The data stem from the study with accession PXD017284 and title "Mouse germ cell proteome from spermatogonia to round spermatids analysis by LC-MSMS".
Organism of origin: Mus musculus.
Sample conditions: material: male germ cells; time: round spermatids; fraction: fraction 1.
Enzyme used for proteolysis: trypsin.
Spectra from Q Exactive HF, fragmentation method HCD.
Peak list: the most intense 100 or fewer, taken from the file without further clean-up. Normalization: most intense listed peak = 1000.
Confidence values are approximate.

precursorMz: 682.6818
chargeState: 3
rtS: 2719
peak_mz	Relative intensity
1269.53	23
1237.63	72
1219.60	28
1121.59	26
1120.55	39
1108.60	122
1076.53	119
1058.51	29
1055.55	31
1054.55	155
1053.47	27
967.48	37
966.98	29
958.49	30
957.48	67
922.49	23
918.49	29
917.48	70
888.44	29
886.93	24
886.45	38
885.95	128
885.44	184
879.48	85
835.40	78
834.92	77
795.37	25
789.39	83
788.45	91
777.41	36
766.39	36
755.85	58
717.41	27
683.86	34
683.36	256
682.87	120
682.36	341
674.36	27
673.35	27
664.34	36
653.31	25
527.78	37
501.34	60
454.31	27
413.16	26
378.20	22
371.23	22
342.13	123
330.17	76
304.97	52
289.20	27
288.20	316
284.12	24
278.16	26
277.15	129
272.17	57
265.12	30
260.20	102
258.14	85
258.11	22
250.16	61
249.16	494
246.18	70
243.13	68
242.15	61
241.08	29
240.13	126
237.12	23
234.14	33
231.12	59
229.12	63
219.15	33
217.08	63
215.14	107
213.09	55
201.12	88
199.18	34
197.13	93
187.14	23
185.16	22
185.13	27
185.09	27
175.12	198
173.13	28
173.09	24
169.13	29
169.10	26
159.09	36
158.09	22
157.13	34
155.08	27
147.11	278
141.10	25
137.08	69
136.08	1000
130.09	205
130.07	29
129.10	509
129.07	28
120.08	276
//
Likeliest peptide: LYTDLEEKHEASELQIK
Confidence: very strong, 99%
Next best: none close
Molecular formula: C90H144N22O32; Precursor error: -4.0 ppm; Bond coverage: 11 of 16; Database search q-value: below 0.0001; Protein: Thyroid hormone receptor interactor 11 (Trip11, B2RY51); Species: Mus musculus; Residues the ladder does not order: L5-K8, S12-E13, L14-Q15
Matched peaks: y(1)-H2O 129.10, y(1)-NH3 130.09, immonium Y 136.08, immonium Y M+1 137.08, y(1) 147.11, a(2) 249.16, a(2) M+1 250.16, y(2) 260.20, b(2) 277.15, b(2) M+1 278.16, internal TDL 330.17, y(3)-NH3 371.23, b(3) 378.20, y(4) 501.34, y(9)^2 527.78, y(6) 717.41, y(13)^2 777.41, y(7) 788.45, y(14)^2 834.92, y(15)^2 885.44, y(15)^2 M+1 885.95, y(15)^2 M+2 886.45, y(8) 917.48, y(8) M+1 918.49, y(16)^2 966.98, y(16)^2 M+1 967.48, y(9) 1054.55, y(9) M+1 1055.55